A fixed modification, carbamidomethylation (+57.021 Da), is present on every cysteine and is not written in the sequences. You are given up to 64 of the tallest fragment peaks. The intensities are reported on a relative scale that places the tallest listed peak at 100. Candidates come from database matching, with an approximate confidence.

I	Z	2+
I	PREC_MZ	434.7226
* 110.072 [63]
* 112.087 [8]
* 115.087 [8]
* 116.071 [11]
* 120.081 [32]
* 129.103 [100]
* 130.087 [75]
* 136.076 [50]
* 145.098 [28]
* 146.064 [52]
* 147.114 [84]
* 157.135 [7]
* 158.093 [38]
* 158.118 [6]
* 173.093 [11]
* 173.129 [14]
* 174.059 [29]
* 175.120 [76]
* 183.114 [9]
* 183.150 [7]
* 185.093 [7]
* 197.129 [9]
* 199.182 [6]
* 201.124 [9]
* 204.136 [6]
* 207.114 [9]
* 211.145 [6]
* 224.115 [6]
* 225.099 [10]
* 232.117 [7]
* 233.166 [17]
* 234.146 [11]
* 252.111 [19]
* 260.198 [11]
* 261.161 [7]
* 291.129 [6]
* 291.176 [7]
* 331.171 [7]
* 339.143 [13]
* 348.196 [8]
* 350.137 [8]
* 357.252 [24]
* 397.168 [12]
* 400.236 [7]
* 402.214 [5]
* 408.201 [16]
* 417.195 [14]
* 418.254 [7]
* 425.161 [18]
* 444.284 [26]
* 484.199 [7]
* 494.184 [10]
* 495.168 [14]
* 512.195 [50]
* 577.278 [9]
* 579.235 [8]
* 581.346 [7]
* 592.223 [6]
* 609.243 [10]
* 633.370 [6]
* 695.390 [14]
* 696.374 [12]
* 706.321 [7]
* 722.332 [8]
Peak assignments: 147.114 = y1 +K; 260.198 = y2 +L; 357.252 = y3 +P; 444.284 = y4 +S; 581.346 = y5 +H; 291.176 = y5++; 695.390 = y6 +N; 348.196 = y6++; 174.059 = b1 +[Acetyl]-M; 425.161 = b3 +NH; 512.195 = b4 +S; 609.243 = b5 +P; 722.332 = b6 +L; 129.103 = y1-H2O; 130.087 = y1-NH3; 494.184 = b4-H2O; 495.168 = b4-NH3; 592.223 = b5-NH3; 146.064 = a1; 397.168 = a3; 484.199 = a4; 183.150 = int(PL-CO); 185.093 = int(SP); 211.145 = int(PL); 224.115 = int(NH-CO); 225.099 = int(HS); 252.111 = int(NH); 339.143 = int(NHS); 110.072 = Imm-H
Best candidate: [Acetyl]-MNHSPLK
Probability correct: 99%
Chemical formula: C37H61N11O11S
Share of listed intensity explained: 59%
Bond coverage: 6 of 6
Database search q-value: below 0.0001
Observed mass: 867.431 Da

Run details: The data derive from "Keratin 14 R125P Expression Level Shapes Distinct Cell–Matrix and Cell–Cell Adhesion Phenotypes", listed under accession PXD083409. The sample was sourced from Homo sapiens. Sample conditions: material: integrin adhesion complexes from keratinocytes; time: 72 h culture; extract: DTBP-crosslinked integrin adhesion complex isolation, in-gel trypsin digestion. Digested with trypsin. The measurements were made on Q Exactive HF.